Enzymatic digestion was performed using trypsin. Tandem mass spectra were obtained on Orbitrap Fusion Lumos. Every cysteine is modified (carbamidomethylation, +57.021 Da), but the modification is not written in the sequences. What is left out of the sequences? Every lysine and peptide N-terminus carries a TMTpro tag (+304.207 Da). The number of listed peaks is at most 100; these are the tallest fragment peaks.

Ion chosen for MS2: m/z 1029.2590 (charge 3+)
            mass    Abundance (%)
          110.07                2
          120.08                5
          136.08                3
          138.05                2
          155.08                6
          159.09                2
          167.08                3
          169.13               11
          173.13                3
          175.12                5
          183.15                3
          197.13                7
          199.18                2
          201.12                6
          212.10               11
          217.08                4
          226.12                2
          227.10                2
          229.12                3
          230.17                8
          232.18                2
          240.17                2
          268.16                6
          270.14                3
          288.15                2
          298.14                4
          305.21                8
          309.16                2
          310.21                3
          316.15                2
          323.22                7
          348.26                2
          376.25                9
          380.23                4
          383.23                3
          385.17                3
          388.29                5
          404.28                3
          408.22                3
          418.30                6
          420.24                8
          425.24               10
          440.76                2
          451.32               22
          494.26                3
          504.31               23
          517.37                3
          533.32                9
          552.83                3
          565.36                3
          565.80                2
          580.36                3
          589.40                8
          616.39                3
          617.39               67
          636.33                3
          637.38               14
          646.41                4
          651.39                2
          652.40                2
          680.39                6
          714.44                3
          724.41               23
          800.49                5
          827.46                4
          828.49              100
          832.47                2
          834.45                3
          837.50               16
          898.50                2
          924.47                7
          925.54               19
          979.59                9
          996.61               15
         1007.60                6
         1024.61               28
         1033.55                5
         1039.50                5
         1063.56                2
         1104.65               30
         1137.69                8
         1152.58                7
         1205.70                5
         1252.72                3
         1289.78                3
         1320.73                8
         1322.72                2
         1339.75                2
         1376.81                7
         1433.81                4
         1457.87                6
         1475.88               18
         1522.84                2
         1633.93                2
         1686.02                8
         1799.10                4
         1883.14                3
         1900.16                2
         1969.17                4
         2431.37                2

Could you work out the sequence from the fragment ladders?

The precursor's neutral mass is 3084.755 Da, given m/z 1029.2590 and charge 3+.

The y series goes from the C-terminus, and its starting value is water plus a proton (19.018):
y1 451.32: +432.30 = K(+304.21)
y2 580.36: +129.04 = E
y3 637.38: +57.02 = G
y4 724.41: +87.03 = S
y5 837.50: +113.09 = L/I
y7 1007.60: +170.10 = maybe A + V, or G + L/I; order not shown
y8 1104.65: +97.05 = P
y9 1205.70: +101.05 = T
y10 1320.73: +115.03 = D
y11 1433.81: +113.08 = L/I
y13 1633.93: +200.12 = maybe L/I + S, or T + V; order not shown
From the end of the y ladder to the whole peptide (MH+): 1451.83 = an unread stretch

Start at 1.007 (a proton) and follow the b series from the N-terminus:
b1 376.25: +375.24 = A with the terminal +304.21
b2 504.31: +128.06 = Q
b3 617.39: +113.08 = L/I
b4 714.44: +97.05 = P
b5 828.49: +114.05 = N
b6 925.54: +97.05 = P
b7 1024.61: +99.07 = V
b8 1137.69: +113.08 = L/I
b9 1252.72: +115.03 = D
b10 1339.75: +87.03 = S

Given the precursor mass, the b ion at 1339.75 and the y ion at 1633.93 break bonds that are 113.09 apart: L/I

That gives AQLPNPVLDSL[200.12 Da]LDTP[170.10 Da]LSGEK; these steps do not settle the rest. Each L may be isoleucine.

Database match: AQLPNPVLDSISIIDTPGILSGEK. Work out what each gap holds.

SI weighs 200.116, for the gap of 200.12.
GI weighs 170.106, for the gap of 170.10.
Whole peptide: calculated 3084.757 Da, measured 3084.755.

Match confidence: very strong, 99%
Ion assignments:
  155.08 internal-PG
  169.13 internal-PV-CO
  173.13 internal-SI-CO
  197.13 internal-PV
  201.12 internal-SI
  212.10 internal-PN
  217.08 internal-DT
  229.12 internal-LD
  268.16 internal-PGI
  270.14 internal-SIS-H2O
  288.15 internal-SIS
  298.14 internal-LDS-H2O
  305.21 whole tag
  309.16 internal-PNP
  310.21 internal-PVL
  316.15 internal-LDS
  348.26 a1
  376.25 b1
  408.22 internal-PNPV
  425.24 internal-PVLD
  451.32 y1
  504.31 b2
  552.83 y8²⁺
  580.36 y2
  589.40 a3
  617.39 b3
  636.33 internal-PNPVLD
  637.38 y3
  714.44 b4
  724.41 y4
  800.49 a5
  828.49 b5
  837.50 y5
  925.54 b6
  996.61 a7
  1007.60 y7
  1024.61 b7
  1104.65 y8
  1137.69 b8
  1205.70 y9
  1252.72 b9
  1320.73 y10
  1322.72 b10-NH3
  1339.75 b10
  1433.81 y11
  1522.84 b12-NH3
  1633.93 y13
  2431.37 b21-H2O